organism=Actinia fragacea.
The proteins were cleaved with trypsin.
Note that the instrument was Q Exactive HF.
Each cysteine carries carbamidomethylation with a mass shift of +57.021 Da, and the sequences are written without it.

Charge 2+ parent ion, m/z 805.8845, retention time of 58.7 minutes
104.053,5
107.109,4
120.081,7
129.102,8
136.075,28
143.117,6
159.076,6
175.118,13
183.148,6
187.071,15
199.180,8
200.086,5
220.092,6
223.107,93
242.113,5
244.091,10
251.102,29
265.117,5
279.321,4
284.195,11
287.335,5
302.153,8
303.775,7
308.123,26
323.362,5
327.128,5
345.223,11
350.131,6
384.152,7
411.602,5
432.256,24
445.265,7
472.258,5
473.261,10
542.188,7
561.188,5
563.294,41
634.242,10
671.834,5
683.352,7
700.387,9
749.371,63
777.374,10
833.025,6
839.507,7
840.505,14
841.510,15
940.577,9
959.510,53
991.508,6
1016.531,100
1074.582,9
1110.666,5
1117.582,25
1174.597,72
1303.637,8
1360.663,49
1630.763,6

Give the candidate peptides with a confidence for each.
SYGEGTGPIWMSGLR, very high

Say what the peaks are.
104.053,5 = imm. M
107.109,4 = unknown
120.081,7 = unknown
129.102,8 = unknown
136.075,28 = imm. Y
143.117,6 = unknown
159.076,6 = internal GT
175.118,13 = y1
183.148,6 = unknown
187.071,15 = internal GE
199.180,8 = unknown
200.086,5 = unknown
220.092,6 = unknown
223.107,93 = a2
242.113,5 = unknown
244.091,10 = internal GEG
251.102,29 = b2
265.117,5 = unknown
279.321,4 = unknown
284.195,11 = unknown
287.335,5 = unknown
302.153,8 = unknown
303.775,7 = unknown
308.123,26 = b3
323.362,5 = unknown
327.128,5 = unknown
345.223,11 = y3
350.131,6 = internal YGE
384.152,7 = unknown
411.602,5 = unknown
432.256,24 = y4
445.265,7 = unknown
472.258,5 = unknown
473.261,10 = unknown
542.188,7 = unknown
561.188,5 = unknown
563.294,41 = y5
634.242,10 = b7-H2O
671.834,5 = y13-H2O^2
683.352,7 = unknown
700.387,9 = unknown
749.371,63 = y6
777.374,10 = unknown
833.025,6 = unknown
839.507,7 = unknown
840.505,14 = unknown
841.510,15 = unknown
940.577,9 = unknown
959.510,53 = y8
991.508,6 = unknown
1016.531,100 = y9
1074.582,9 = unknown
1110.666,5 = unknown
1117.582,25 = y10
1174.597,72 = y11
1303.637,8 = y12
1360.663,49 = y13
1630.763,6 = unknown

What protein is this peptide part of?
Deleted in malignant brain tumors 1 protein-like (LOC116301324, A0A6P8IHA4, Actinia tenebrosa), residues 638 to 652; it is shared, with other genes numbering 1.

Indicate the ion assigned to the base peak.
The signal at m/z 1016.531 corresponds to y9, namely the last 9 residues (GPIWMSGLR), charge 1+.